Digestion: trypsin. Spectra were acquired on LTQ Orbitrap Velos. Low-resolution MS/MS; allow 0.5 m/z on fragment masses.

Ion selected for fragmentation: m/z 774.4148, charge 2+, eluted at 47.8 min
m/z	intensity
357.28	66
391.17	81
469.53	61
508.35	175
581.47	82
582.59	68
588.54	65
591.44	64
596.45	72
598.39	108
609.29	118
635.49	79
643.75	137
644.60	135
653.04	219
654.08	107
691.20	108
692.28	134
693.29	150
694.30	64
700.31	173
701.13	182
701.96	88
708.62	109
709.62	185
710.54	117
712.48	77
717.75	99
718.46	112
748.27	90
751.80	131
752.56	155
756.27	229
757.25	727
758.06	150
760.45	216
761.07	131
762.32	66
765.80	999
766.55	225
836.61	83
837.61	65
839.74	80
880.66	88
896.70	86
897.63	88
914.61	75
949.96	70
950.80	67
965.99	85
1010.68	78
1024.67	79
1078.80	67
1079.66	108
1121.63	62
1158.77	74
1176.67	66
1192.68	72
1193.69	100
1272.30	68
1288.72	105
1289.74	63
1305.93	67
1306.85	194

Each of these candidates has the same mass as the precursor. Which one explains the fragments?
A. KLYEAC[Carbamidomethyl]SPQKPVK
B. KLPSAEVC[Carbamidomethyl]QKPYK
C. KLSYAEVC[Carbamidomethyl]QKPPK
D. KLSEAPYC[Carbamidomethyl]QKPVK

C - KLSYAEVC[Carbamidomethyl]QKPPK. b and y ions that find a matching peak: 5 for A, 4 for B, 9 for C and 4 for D.

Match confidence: probable
Explained peaks: {"p-H2O++": 765.80, "y6+": 757.25, "b11++": 653.04, "y11+": 1306.85, "y6+ isotope": 758.06, "b6+": 692.28, "b9+": 1079.66, "y11-H2O+": 1288.72, "y4+": 469.53}